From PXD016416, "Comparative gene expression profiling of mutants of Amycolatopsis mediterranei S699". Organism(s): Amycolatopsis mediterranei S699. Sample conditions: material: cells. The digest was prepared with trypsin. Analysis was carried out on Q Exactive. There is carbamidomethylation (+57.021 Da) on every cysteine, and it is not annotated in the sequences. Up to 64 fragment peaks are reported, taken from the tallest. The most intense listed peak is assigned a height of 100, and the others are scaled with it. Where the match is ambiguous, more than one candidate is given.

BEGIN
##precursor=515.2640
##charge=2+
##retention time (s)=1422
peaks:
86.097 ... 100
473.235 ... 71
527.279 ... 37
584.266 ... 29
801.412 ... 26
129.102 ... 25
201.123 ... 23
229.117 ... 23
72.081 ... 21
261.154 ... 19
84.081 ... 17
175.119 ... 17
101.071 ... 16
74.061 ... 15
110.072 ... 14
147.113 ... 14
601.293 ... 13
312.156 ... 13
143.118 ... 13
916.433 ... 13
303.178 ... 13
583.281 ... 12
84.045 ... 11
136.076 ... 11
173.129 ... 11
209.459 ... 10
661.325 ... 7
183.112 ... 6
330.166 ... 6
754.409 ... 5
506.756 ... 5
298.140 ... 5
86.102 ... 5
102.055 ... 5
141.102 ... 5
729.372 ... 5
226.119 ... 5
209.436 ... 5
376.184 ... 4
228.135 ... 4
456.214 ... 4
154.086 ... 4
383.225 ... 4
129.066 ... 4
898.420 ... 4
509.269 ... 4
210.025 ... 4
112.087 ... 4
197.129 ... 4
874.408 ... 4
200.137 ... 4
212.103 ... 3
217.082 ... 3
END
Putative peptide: IDTVQPDNK (prob. 99%)
Elemental formula: C43H72N12O17 | Calculated mass: 1028.5138 Da | Backbone bonds with an ion: 8 of 8 | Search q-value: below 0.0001 | Source protein: LacI family transcriptional regulator (RAM_35590, A0A9R0P3N1) | Species: Amycolatopsis mediterranei | Neutral mass: 1028.513 Da | Order not shown by the fragments: none
Marked peaks:
mz,ion
147.11,y1
261.15,y2
376.18,y3
473.24,y4
601.29,y5
801.41,y7
916.43,y8
229.12,b2
330.17,b3
129.10,y1-H2O
456.21,y4-NH3
583.28,y5-H2O
584.27,y5-NH3
898.42,y8-H2O
312.16,b3-H2O
201.12,a2
506.76,precursor-NH3 2+
200.14,VQ-CO internal
217.08,DT internal
226.12,QP internal
228.14,VQ internal
72.08,imm(V)
74.06,imm(T)
84.05,imm(Q-NH3)
84.08,imm(K-NH3)
86.10,imm(L/I)
101.07,imm(Q)